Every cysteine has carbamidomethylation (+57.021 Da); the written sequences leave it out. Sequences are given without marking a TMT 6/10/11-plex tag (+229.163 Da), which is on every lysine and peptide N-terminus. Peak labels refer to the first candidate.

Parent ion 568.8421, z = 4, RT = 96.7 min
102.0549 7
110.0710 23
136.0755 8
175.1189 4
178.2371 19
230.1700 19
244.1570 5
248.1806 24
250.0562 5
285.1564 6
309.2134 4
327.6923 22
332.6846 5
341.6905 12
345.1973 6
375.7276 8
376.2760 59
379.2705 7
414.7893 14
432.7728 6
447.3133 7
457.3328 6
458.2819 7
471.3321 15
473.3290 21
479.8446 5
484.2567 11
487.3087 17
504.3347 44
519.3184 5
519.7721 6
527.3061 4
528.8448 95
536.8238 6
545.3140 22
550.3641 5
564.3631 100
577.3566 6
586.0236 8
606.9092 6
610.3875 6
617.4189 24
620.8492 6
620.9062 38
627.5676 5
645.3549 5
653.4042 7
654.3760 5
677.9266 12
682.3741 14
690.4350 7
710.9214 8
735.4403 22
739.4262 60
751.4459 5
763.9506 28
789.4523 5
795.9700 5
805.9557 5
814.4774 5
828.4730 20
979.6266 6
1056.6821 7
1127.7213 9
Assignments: {"y1 +K": 376.2760, "y2 +Q": 504.3347, "y3 +L": 617.4189, "y3^2": 309.2134, "b3^2 +KVA": 379.2705, "b4^2 +A": 414.7893, "b5^2 +I": 471.3321, "b6 +D": 1056.6821, "b6^2": 528.8448, "b7 +A": 1127.7213, "b7^2": 564.3631, "b8^2 +L": 620.9062, "b9^2 +N": 677.9266, "b10^2 +D": 735.4403, "b11^2 +G": 763.9506, "b12^2 +E": 828.4730, "y2-NH3": 487.3087, "y2-NH3^2": 244.1570, "imm(E)": 102.0549, "whole tag": 230.1700}
Best hit: KVAAIDALNDGELQK
Probability correct: 99%
Mods: only the fixed ones
Chemical formula: C92[13C]12H177N22[15N]3O30
Calculated monoisotopic mass: 2271.3407 Da
Error: -0.6 ppm
Matched intensity: 56%
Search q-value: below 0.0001
Neutral mass: 2271.339 Da
Stretches of unproven order: K1-A3

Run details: Taxonomy: Felis catus. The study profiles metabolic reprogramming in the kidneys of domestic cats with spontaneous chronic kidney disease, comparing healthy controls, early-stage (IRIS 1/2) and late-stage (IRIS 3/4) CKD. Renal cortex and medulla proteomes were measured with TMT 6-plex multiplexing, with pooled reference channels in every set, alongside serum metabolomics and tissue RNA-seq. Sample details: material: kidney medulla. Digestion was done with trypsin. MS/MS acquired on Orbitrap Fusion Lumos.